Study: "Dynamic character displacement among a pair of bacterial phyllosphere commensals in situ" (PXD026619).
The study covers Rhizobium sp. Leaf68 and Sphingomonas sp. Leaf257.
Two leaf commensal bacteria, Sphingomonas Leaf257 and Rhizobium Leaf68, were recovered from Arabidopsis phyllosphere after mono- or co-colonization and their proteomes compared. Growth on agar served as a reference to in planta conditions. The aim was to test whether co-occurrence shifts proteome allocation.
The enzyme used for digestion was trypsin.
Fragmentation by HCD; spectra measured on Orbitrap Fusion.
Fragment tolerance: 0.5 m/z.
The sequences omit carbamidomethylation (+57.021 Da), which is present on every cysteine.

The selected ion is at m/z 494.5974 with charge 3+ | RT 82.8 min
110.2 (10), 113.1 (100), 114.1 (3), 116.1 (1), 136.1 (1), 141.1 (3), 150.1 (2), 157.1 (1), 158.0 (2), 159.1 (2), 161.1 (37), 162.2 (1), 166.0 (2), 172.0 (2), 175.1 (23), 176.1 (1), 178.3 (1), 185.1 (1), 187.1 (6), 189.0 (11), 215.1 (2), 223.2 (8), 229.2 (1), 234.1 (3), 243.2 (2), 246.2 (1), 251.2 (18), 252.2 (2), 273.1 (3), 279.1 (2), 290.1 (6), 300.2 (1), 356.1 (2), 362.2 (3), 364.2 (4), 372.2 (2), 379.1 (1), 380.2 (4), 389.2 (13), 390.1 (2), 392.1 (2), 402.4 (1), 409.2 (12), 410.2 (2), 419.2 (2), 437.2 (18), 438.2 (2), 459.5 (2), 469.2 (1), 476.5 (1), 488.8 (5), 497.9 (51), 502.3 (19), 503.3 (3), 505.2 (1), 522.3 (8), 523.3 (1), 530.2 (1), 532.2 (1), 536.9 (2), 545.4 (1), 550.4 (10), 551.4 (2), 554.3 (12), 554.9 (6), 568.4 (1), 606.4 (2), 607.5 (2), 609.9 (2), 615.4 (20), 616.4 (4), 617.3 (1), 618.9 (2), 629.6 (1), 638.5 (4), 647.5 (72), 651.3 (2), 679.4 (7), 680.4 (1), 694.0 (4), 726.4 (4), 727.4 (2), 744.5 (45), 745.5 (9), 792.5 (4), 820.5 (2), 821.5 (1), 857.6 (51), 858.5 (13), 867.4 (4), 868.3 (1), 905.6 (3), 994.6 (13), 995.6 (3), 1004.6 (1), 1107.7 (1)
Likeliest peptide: GMGELHLEILVDR
Chance of being right: 0.99
Modifications: none
Elemental formula: C64H108N18O20S
Theoretical neutral mass: 1480.7708 Da
Mass error: -0.3 ppm
Stretches of unproven order: G1-M2, G3-E4
Peak annotations: 175.1 (y1 +R), 290.1 (y2 +D), 389.2 (y3 +V), 502.3 (y4 +L), 615.4 (y5 +I), 744.5 (y6 +E), 857.6 (y7 +L), 994.6 (y8 +H), 497.9 (y8++), 554.3 (y9++ +L), 647.5 (y11++ +GE), 189.0 (b2 +GM), 867.4 (b8), 158.0 (y1-NH3), 273.1 (y2-NH3), 726.4 (y6-H2O), 609.9 (y10-H2O++), 638.5 (y11-H2O++), 161.1 (a2), 110.2 (immonium H), 390.1 (y3 13C), 503.3 (y4 13C), 616.4 (y5 13C), 727.4 (y6-H2O 13C), 745.5 (y6 13C), 858.5 (y7 13C), 868.3 (b8 13C), 995.6 (y8 13C)